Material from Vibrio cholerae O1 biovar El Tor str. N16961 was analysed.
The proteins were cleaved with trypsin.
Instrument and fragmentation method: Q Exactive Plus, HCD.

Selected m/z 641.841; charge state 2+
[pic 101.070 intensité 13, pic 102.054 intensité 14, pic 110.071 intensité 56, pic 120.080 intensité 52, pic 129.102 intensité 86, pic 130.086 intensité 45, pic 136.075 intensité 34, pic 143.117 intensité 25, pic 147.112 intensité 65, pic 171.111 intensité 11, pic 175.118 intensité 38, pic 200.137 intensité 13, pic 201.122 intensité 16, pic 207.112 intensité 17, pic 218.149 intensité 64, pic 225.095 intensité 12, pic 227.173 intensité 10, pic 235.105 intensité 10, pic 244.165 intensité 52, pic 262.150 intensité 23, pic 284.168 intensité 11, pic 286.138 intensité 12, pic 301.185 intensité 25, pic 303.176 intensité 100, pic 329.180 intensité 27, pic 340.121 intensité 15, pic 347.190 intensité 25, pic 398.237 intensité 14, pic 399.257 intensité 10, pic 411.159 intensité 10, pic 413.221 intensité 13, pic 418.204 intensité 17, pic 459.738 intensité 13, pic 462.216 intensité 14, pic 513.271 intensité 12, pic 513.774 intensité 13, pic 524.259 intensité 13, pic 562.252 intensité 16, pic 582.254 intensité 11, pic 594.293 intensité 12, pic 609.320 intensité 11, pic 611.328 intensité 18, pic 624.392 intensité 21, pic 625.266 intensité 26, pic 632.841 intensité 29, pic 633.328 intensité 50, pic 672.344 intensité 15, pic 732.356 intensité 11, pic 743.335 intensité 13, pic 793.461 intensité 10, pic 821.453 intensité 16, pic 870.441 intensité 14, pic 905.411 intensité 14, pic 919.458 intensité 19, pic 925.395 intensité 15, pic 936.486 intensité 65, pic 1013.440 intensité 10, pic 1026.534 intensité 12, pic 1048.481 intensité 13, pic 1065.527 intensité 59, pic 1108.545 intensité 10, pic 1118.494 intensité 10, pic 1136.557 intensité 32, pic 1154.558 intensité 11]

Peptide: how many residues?
Its length is 11 residues.

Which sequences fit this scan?
QQRPTPLDEAK
Assignment confidence: 0.99

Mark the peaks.
a1 = 101.070 | immonium E = 102.054 | y1-H2O = 129.102 | y1-NH3 = 130.086 | y1 = 147.112 | y2-H2O = 200.137 | y2-NH3 = 201.122 | y2 = 218.149 | y3-H2O = 329.180 | y3 = 347.190 | b3 = 413.221 | b8-H2O++ = 459.738 | y4 = 462.216 | y9++ = 513.774 | b9-H2O++ = 524.259 | b5-NH3 = 594.293 | b5 = 611.328 | precursor-H2O++ = 632.841 | precursor-NH3++ = 633.328 | y6 = 672.344 | a7 = 793.461 | b7 = 821.453 | y8 = 870.441 | b8-NH3 = 919.458 | b8 = 936.486 | y9 = 1026.534 | b9-NH3 = 1048.481 | b9 = 1065.527 | b10 = 1136.557

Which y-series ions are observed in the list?
y1, y2, y3, y4, y6, y8 and y9.

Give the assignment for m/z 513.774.
m/z 513.774, ion y9++, the last 9 residues (RPTPLDEAK), charge 2+.

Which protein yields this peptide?
Phosphoenolpyruvate carboxylase (ppc, Q9KNT4), residues 193 to 203.